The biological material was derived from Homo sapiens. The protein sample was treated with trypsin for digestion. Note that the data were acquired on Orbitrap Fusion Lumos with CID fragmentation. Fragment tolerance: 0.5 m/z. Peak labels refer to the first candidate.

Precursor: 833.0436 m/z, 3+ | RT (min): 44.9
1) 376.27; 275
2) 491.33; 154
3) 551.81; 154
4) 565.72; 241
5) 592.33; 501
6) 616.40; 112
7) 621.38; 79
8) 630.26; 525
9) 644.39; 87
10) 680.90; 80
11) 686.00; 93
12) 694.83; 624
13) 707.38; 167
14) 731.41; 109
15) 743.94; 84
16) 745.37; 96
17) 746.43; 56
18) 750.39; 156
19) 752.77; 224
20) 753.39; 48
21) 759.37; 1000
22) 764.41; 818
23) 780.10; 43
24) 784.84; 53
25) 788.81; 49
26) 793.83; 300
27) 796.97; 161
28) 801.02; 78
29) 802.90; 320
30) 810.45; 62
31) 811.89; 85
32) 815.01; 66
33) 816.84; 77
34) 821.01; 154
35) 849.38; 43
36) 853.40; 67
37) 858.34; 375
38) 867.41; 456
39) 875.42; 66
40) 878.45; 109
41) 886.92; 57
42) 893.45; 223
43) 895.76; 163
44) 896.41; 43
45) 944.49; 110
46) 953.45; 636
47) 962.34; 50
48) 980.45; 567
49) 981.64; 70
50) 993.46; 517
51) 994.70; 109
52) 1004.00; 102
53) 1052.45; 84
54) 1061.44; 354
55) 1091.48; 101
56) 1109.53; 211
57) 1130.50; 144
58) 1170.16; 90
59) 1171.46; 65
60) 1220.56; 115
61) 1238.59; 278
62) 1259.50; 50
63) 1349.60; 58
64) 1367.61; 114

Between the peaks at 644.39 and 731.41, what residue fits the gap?
Subtraction gives 87.02, which matches the residue mass of serine (S) (87.03).

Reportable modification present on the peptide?
Yes, the peptide is modified: a TMT 6/10/11-plex tag on the N-terminus and a TMT 6/10/11-plex tag on K17.

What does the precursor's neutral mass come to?
Applying (m/z − 1.00728) × 3 yields 2496.109 Da.

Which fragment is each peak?
376.27 y1; 491.33 y2; 592.33 y3; 707.38 y4; 764.41 y5; 893.45 y6; 980.45 y7; 1109.53 y8; 1238.59 y9; 1367.61 y10; 752.77 y11++; 810.45 y12++; 644.39 b3; 731.41 b4; 878.45 b5; 993.46 b6; 1130.50 b7; 565.72 b7++; 1259.50 b8; 630.26 b8++; 694.83 b9++; 759.37 b10++; 802.90 b11++; 867.41 b12++; 895.76 b13++; 953.45 b14++; 1004.00 b15++; 1061.44 b16++; 1091.48 y8-H2O; 1220.56 y9-H2O; 1349.60 y10-H2O; 743.94 y11-H2O++; 621.38 b8-H2O++; 686.00 b9-H2O++; 750.39 b10-H2O++; 793.83 b11-H2O++; 858.34 b12-H2O++; 886.92 b13-H2O++; 944.49 b14-H2O++; 1052.45 b16-H2O++; 616.40 a3; 981.64 y7 isotope

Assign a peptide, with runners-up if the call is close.
  [TMT6plex]-NNWSFDHEEESEGDTDK[TMT6plex] (99%)

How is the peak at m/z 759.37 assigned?
For m/z 759.37, the assignment is b10++: the first 10 residues (NNWSFDHEEE), charge 2+.

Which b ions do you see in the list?
b3, b4, b5, b6, b7, b8, b9, b10, b11, b12, b13, b14, b15 and b16.

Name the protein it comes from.
Sentrin-specific protease 6 (SENP6, Q9GZR1), residues 32 to 48.